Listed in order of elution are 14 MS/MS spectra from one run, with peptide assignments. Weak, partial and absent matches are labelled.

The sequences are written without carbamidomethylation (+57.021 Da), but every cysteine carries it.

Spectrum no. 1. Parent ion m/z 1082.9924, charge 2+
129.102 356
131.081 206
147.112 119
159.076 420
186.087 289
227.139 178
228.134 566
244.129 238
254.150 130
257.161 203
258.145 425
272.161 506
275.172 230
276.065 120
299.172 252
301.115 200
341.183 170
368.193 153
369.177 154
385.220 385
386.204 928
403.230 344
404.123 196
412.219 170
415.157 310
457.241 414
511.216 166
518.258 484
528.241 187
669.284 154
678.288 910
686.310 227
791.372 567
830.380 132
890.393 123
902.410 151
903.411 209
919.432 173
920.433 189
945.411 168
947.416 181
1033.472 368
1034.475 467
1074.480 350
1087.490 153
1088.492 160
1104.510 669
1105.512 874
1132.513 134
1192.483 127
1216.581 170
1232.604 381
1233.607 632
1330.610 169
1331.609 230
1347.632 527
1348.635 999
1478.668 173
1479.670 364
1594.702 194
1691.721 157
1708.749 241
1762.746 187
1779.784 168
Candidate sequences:
* SALNANDMN[Deamidated]KANQLCDQQK as its M+1 isotope	85%
Labelled peaks: {"y1-H2O": 129.10, "a2": 131.08, "y1": 147.11, "b2": 159.08, "internal NA": 186.09, "internal LN": 228.13, "internal N[Deamidated]K": 244.13, "b3-H2O": 254.15, "y2-H2O": 257.16, "y2-NH3": 258.15, "b3": 272.16, "y2": 275.17, "internal CD": 276.07, "internal ALN": 299.17, "internal AND": 301.12, "b4-H2O": 368.19, "b4-NH3": 369.18, "y3-H2O": 385.22, "b4": 386.20, "y3": 403.23, "internal CDQ": 404.12, "internal NAND": 415.16, "b5": 457.24, "y4": 518.26, "b7-NH3": 669.28, "y5": 678.29, "b7": 686.31, "y6": 791.37, "y7-NH3": 902.41, "y7-NH3 M+1": 903.41, "y7": 919.43, "y7 M+1": 920.43, "b17++": 945.41, "y8": 1033.47, "y8 M+1": 1034.48, "y9-NH3": 1087.49, "y9-NH3 M+1": 1088.49, "y9": 1104.51, "y9 M+1": 1105.51, "y10": 1232.60, "y10 M+1": 1233.61, "y11-NH3": 1330.61, "y11-NH3 M+1": 1331.61, "y11": 1347.63, "y11 M+1": 1348.64, "y12": 1478.67, "y12 M+1": 1479.67}

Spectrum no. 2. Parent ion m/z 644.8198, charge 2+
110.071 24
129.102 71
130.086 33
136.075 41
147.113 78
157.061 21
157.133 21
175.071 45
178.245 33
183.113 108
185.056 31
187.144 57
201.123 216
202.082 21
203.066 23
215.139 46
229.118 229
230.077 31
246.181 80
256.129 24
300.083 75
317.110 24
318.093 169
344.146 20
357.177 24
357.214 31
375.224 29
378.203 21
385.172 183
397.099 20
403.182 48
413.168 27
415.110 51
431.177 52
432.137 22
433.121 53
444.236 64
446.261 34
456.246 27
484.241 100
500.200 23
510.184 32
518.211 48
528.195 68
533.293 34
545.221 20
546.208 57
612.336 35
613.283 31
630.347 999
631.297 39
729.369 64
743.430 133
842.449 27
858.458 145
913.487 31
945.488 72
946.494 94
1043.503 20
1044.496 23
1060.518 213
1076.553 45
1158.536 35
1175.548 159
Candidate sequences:
* LDN[Deamidated]SDIPSAEVK	99%
Labelled peaks: {"y1-H2O": 129.10, "y1-NH3": 130.09, "y1": 147.11, "internal N[Deamidated]S-CO": 175.07, "internal N[Deamidated]S-H2O": 185.06, "a2": 201.12, "internal N[Deamidated]S": 203.07, "b2": 229.12, "y2": 246.18, "internal PSA": 256.13, "internal DN[Deamidated]S-H2O": 300.08, "internal DN[Deamidated]S": 318.09, "b3": 344.15, "y3-H2O": 357.21, "y3": 375.22, "internal PSAE": 385.17, "a4": 403.18, "b4-H2O": 413.17, "b4": 431.18, "internal DN[Deamidated]SD": 433.12, "y4": 446.26, "internal PSAEV": 484.24, "a5": 518.21, "b5-H2O": 528.20, "y5": 533.29, "b5": 546.21, "y6-H2O": 612.34, "y6": 630.35, "y7": 743.43, "y8": 858.46, "y9": 945.49, "y10": 1060.52, "y11": 1175.55}

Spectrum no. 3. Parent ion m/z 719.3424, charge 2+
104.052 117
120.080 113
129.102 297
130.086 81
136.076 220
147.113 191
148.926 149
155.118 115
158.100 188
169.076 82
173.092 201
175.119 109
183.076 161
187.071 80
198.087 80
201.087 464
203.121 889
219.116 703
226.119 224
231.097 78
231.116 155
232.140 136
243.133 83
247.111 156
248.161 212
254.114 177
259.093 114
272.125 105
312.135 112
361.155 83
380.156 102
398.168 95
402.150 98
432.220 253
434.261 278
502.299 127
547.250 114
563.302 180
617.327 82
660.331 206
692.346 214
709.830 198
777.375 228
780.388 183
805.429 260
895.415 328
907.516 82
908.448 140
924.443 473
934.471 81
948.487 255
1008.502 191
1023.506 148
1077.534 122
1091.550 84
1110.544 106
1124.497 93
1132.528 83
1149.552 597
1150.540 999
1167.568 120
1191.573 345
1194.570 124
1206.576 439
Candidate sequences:
* M[Oxidation]VNEE[Methyl]LEESVTK	55%
* M[Oxidation]VNE[Methyl]ELEESVTK	30%
The peaks do not settle the modification site.
Labelled peaks under the best match: {"imm(M)": 104.05, "y1-H2O": 129.10, "y1-NH3": 130.09, "y1": 147.11, "a2": 219.12, "b2": 247.11, "y2": 248.16, "b3": 361.16, "y4": 434.26, "y5": 563.30, "y6": 692.35, "y7": 805.43, "y8": 948.49, "y9": 1077.53, "y10": 1191.57}

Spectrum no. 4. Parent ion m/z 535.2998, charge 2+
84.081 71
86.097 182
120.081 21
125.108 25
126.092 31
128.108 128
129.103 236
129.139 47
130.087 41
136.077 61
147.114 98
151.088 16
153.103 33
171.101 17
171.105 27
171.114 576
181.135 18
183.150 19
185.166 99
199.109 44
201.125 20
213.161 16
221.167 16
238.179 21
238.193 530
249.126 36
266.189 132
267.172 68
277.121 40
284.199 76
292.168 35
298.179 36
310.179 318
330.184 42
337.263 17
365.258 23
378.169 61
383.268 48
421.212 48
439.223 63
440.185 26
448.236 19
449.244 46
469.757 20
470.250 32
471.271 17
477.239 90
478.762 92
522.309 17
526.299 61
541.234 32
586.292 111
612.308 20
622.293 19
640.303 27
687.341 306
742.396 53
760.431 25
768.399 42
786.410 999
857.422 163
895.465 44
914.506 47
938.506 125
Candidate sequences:
* [Acetyl]-IKVTFEYK	75%
* IK[Acetyl]VTFEYK	5%
The peaks do not settle the modification site.
Labelled peaks under the best match: {"imm(K-NH3)": 84.08, "imm(L/I)": 86.10, "imm(F)": 120.08, "a1": 128.11, "y1-H2O": 129.10, "y1-NH3": 130.09, "imm(Y)": 136.08, "y1": 147.11, "internal VT": 201.13, "internal TF": 249.13, "b2-H2O": 266.19, "b2-NH3": 267.17, "internal FE": 277.12, "b2": 284.20, "y2-H2O": 292.17, "y2": 310.18, "b3-H2O": 365.26, "internal TFE": 378.17, "b3": 383.27, "y3-H2O": 421.21, "y3": 439.22, "internal FEY": 440.19, "y7-NH3++": 449.24, "internal VTFE": 477.24, "precursor-H2O++": 526.30, "internal TFEY": 541.23, "y4": 586.29, "y5": 687.34, "b6": 760.43, "y6-H2O": 768.40, "y6": 786.41, "y7": 914.51}

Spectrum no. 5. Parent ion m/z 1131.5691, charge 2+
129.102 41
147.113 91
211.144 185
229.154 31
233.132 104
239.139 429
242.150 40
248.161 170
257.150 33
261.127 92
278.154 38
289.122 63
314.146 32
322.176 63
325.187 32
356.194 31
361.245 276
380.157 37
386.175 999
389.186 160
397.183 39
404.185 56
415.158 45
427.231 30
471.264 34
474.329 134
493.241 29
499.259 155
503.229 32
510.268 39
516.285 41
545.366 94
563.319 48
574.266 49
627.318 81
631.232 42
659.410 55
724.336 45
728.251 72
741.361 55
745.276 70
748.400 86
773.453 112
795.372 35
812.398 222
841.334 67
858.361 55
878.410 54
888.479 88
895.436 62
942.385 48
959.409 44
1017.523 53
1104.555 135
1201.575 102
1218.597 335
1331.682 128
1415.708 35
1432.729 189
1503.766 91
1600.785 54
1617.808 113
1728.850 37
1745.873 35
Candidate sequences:
* [Acetyl]-TLM[Oxidation]LQNATINSEDNNAILTK	45%
Labelled peaks: {"y1-H2O": 129.10, "y1": 147.11, "a2": 229.15, "internal LM[Oxidation]-CO": 233.13, "b2-H2O": 239.14, "internal LQ": 242.15, "y2": 248.16, "b2": 257.15, "internal LM[Oxidation]": 261.13, "internal QNA": 314.15, "internal LQN": 356.19, "y3": 361.25, "b3-H2O": 386.18, "internal M[Oxidation]LQ": 389.19, "b3": 404.19, "internal DNNA": 415.16, "internal LQNA": 427.23, "y4": 474.33, "b4-H2O": 499.26, "internal M[Oxidation]LQN": 503.23, "y5": 545.37, "b5-H2O": 627.32, "y6": 659.41, "b6-H2O": 741.36, "y7": 773.45, "b7-H2O": 812.40, "y8": 888.48, "y9": 1017.52, "y10": 1104.56, "y11-NH3": 1201.58, "y11": 1218.60, "y12": 1331.68, "y13-NH3": 1415.71, "y13": 1432.73, "y14": 1503.77, "y15-NH3": 1600.79, "y15": 1617.81, "y16-NH3": 1728.85, "y16": 1745.87}

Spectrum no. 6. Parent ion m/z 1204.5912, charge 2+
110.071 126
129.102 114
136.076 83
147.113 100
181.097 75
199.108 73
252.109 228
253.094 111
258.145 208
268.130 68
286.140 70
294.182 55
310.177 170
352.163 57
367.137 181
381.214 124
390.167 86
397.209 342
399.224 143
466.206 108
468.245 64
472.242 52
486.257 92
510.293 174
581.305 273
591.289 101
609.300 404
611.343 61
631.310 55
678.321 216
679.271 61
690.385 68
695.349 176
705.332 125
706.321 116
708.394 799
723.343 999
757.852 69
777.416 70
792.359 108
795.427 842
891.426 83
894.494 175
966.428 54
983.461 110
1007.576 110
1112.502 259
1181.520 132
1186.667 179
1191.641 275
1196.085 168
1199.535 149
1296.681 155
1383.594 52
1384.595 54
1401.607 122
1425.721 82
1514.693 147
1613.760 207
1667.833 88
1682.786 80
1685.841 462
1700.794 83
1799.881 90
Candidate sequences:
* TGVVDHNPYESW[Oxidation]LVSPTLSYK	90%
Labelled peaks: {"imm(H)": 110.07, "y1-H2O": 129.10, "imm(Y)": 136.08, "y1": 147.11, "internal PT-H2O": 181.10, "internal PT": 199.11, "internal HN": 252.11, "internal DH": 253.09, "b3": 258.15, "internal SPT-H2O": 268.13, "internal SPT": 286.14, "y2": 310.18, "internal VDH": 352.16, "internal DHN": 367.14, "internal PYE": 390.17, "y3": 397.21, "internal SPTL": 399.22, "internal VDHN": 466.21, "b5": 472.24, "y4": 510.29, "a6": 581.31, "b6-H2O": 591.29, "b6": 609.30, "y5": 611.34, "internal PYESW[Oxidation]": 679.27, "y6-H2O": 690.39, "a7": 695.35, "b7-H2O": 705.33, "b7-NH3": 706.32, "y6": 708.39, "b7": 723.34, "b13++": 757.85, "y7-H2O": 777.42, "internal PYESW[Oxidation]L": 792.36, "y7": 795.43, "y8": 894.49, "b9-NH3": 966.43, "b9": 983.46, "y9": 1007.58, "b10": 1112.50, "b11-H2O": 1181.52, "y10-H2O": 1191.64, "precursor-NH3++": 1196.09, "b11": 1199.54, "y11": 1296.68, "b12-H2O": 1383.59, "b12-H2O M+1": 1384.60, "b12": 1401.61, "y12": 1425.72, "b13": 1514.69, "b14": 1613.76, "y14-H2O": 1667.83, "b15-H2O": 1682.79, "y14": 1685.84, "b15": 1700.79, "y15": 1799.88}

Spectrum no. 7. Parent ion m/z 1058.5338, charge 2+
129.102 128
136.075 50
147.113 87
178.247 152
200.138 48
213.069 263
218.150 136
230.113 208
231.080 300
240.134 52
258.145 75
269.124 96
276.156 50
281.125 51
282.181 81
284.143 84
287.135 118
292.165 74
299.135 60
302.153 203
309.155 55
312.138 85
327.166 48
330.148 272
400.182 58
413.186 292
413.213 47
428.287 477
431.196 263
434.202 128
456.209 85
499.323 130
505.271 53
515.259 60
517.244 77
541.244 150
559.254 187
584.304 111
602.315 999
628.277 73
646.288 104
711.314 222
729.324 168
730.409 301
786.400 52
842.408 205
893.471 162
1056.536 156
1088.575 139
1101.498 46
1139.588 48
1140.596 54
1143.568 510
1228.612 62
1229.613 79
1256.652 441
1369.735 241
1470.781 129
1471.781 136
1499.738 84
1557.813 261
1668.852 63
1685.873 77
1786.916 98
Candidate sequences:
* [Delta:H(2)C(2)]-M[Oxidation]GVTQSTILSYYKPTQEK	75%
Labelled peaks: {"y1-H2O": 129.10, "imm(Y)": 136.08, "y1": 147.11, "b2-H2O": 213.07, "internal TQ": 230.11, "b2": 231.08, "y2-H2O": 258.15, "y2": 276.16, "internal YK": 292.17, "a3": 302.15, "internal PTQ-H2O": 309.16, "b3-H2O": 312.14, "internal PTQ": 327.17, "b3": 330.15, "b4-H2O": 413.19, "b4": 431.20, "internal PTQE": 456.21, "b5-H2O": 541.24, "b5": 559.25, "y5-H2O": 584.30, "y5": 602.32, "b6-H2O": 628.28, "b6": 646.29, "b7-H2O": 729.32, "y6": 730.41, "b8-H2O": 842.41, "y7": 893.47, "y8": 1056.54, "y9": 1143.57, "y10": 1256.65, "y11": 1369.74, "y12": 1470.78, "y12 M+1": 1471.78, "y13": 1557.81, "y14-NH3": 1668.85, "y14": 1685.87, "y15": 1786.92}

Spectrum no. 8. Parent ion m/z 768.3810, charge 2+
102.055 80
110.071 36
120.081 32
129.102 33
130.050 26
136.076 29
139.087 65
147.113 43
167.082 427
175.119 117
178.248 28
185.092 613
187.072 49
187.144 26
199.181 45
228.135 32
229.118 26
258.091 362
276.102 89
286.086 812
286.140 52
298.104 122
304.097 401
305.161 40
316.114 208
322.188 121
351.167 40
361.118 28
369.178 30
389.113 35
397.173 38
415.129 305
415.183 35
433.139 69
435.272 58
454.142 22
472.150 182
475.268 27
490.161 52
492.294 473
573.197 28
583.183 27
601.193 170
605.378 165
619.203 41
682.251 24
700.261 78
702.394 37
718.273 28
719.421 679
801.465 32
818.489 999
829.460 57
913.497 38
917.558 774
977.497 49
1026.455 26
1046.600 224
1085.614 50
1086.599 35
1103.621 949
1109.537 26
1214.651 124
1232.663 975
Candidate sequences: unknown

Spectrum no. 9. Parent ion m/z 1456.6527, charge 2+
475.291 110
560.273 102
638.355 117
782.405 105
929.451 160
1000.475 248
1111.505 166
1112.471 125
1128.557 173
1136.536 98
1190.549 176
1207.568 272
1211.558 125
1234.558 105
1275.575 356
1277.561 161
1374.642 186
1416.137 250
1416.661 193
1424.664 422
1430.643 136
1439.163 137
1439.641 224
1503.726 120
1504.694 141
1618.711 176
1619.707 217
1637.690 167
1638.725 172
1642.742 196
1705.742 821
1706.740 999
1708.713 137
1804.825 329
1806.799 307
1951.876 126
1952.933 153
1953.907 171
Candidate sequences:
* GM[Oxidation]ELIASENFVSDEVMQAM[Dioxidation]GSYLTNK	25%
* GM[Oxidation]ELIASENFVSDEVM[Dioxidation]QAMGSYLTNK	15%
The peaks do not settle the modification site.
Labelled peaks under the best match: {"y4": 475.29, "b5": 560.27, "y5": 638.36, "y7": 782.41, "b11-NH3": 1190.55, "b11": 1207.57, "y11": 1275.58, "b12-NH3": 1277.56, "y12": 1374.64, "precursor-CH4SO++": 1424.66, "y14": 1618.71, "y14 M+1": 1619.71, "y15": 1705.74, "y15 M+1": 1706.74, "y16": 1804.83, "y17": 1951.88}

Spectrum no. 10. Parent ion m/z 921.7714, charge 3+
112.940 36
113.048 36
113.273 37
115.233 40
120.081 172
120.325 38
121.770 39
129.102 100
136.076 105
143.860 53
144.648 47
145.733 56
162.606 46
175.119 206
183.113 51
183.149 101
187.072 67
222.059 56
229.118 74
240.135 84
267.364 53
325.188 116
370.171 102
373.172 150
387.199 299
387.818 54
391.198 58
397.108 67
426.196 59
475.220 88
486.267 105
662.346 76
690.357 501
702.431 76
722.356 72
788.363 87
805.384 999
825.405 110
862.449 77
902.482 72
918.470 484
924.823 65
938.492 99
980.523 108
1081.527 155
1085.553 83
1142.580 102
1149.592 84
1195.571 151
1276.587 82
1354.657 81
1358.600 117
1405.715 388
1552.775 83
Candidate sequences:
* GSLDAEFTM[Oxidation]DKFPLNYIN[Deamidated]GFVPDR	90%
Labelled peaks: {"imm(F)": 120.08, "imm(Y)": 136.08, "y1": 175.12, "internal DA": 187.07, "internal LD": 229.12, "b3-H2O": 240.14, "internal PLN": 325.19, "y3-NH3": 370.17, "b4": 373.17, "y3": 387.20, "internal DKF": 391.20, "b5-H2O": 426.20, "y4": 486.27, "y6": 690.36, "y7-NH3": 788.36, "y7": 805.38, "y8": 918.47, "y9": 1081.53, "y10": 1195.57, "b12": 1358.60, "y12": 1405.72, "y13": 1552.78}

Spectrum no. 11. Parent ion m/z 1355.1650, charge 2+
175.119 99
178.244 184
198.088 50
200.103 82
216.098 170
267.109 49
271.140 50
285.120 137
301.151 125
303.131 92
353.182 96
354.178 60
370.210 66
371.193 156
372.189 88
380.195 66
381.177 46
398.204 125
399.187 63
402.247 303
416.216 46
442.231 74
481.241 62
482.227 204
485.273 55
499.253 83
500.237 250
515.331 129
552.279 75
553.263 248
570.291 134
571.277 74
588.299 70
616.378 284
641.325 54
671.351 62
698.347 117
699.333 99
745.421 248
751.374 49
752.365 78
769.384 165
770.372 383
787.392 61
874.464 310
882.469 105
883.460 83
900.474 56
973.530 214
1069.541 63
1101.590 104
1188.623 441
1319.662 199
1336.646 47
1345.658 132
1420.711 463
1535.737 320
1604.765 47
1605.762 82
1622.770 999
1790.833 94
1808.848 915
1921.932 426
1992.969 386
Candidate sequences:
* QSSITAQALWSDTMSQVEETLGGLR as its M+1 isotope	50%
* QSSITAQAIWSDTMSQVEETLGGLR as its M+1 isotope	50%
Leucine and isoleucine cannot be told apart here.
Labelled peaks under the best match: {"y1": 175.12, "b2-H2O": 198.09, "internal AQ": 200.10, "b2": 216.10, "internal AQA": 271.14, "b3-H2O": 285.12, "internal TAQ": 301.15, "b3": 303.13, "internal TAQA": 372.19, "b4-H2O": 398.20, "b4-NH3": 399.19, "y4": 402.25, "b4": 416.22, "b5-H2O": 499.25, "b5-NH3": 500.24, "y5": 515.33, "b6-H2O": 570.29, "b6-NH3": 571.28, "b6": 588.30, "y6": 616.38, "b7-H2O": 698.35, "b7-NH3": 699.33, "y7": 745.42, "b8-H2O": 769.38, "b8-NH3": 770.37, "b8": 787.39, "y8": 874.46, "b9-H2O": 882.47, "b9-NH3": 883.46, "b9": 900.47, "y9": 973.53, "b10-NH3": 1069.54, "y10": 1101.59, "y11": 1188.62, "y12": 1319.66, "precursor-H2O++": 1345.66, "y13": 1420.71, "y14": 1535.74, "y15-H2O": 1604.77, "y15-H2O M+1": 1605.76, "y15": 1622.77, "y16-H2O": 1790.83, "y16": 1808.85, "y17": 1921.93, "y18": 1992.97}

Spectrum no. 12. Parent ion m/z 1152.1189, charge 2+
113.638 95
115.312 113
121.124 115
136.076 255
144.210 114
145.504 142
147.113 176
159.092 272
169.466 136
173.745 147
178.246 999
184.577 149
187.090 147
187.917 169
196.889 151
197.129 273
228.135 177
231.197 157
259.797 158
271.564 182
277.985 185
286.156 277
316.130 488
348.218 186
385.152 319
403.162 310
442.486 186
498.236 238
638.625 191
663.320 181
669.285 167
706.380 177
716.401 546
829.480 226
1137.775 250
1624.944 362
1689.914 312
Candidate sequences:
* WESIVPVIASM[Oxidation]MLLPDIIMK as its M+1 isotope	45%
* WESIVPVIASMM[Oxidation]LLPDIIMK as its M+1 isotope	45%
The peaks do not settle the modification site.
Labelled peaks under the best match: {"y1": 147.11, "imm(W)": 159.09, "b2": 316.13, "b3-H2O": 385.15, "b3": 403.16, "b4-H2O": 498.24, "y6": 716.40, "y7": 829.48}

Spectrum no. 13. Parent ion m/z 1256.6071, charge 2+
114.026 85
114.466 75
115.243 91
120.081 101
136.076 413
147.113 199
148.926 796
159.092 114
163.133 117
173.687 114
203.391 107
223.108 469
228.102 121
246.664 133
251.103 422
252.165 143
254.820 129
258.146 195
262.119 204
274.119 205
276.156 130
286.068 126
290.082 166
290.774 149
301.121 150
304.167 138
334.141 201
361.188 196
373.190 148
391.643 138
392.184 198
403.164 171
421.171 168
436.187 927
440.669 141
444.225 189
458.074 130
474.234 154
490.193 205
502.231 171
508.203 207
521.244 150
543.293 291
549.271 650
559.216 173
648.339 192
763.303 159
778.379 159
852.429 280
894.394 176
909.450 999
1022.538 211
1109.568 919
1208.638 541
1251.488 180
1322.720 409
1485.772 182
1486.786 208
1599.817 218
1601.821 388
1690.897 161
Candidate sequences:
* SYTSSSWLDYLVSIGGFVICEK as its M+1 isotope	99%
Labelled peaks: {"imm(F)": 120.08, "imm(Y)": 136.08, "y1": 147.11, "imm(W)": 159.09, "a2": 223.11, "b2": 251.10, "y2-H2O": 258.15, "internal GGF": 262.12, "internal SW": 274.12, "y2": 276.16, "internal CE": 290.08, "internal GFV": 304.17, "b3-H2O": 334.14, "internal GGFV": 361.19, "internal VIC": 373.19, "internal LDY": 392.18, "internal ICE": 403.16, "b4-H2O": 421.17, "y3": 436.19, "internal SSWL": 474.23, "internal SWLD": 502.23, "b5-H2O": 508.20, "y4": 549.27, "y5": 648.34, "y6-NH3": 778.38, "y7": 852.43, "b8-H2O": 894.39, "y8": 909.45, "y9": 1022.54, "y10": 1109.57, "y11": 1208.64, "y14": 1599.82}

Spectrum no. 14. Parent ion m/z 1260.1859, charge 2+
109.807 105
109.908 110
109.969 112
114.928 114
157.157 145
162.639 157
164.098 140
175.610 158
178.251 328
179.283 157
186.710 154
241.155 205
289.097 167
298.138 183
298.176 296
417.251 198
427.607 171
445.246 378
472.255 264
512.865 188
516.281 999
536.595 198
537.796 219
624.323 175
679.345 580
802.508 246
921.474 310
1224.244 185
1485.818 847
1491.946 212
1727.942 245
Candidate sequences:
* [Delta:H(2)C(2)]-TLGFAYLELPEAVATDLSTGIIAK	40%
Labelled peaks: {"b2": 241.16, "internal PEA": 298.14, "b3": 298.18, "a4": 417.25, "b4": 445.25, "b5": 516.28, "b6": 679.35, "y8": 802.51, "b8": 921.47, "y15": 1485.82, "y17": 1727.94}

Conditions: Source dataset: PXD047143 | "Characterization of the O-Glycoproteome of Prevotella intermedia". organism=Prevotella intermedia ATCC 25611 = DSM 20706. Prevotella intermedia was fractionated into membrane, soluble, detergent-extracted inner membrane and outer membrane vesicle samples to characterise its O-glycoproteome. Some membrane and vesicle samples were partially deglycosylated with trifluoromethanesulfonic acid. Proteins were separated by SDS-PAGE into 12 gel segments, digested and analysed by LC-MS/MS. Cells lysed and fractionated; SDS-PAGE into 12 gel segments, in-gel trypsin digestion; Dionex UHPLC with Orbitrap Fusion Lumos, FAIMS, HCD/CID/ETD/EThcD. Conditions of this sample: strain: ATCC 25611. Digestion of the proteins employed trypsin. Measurements were performed with Orbitrap Fusion Lumos as the instrument.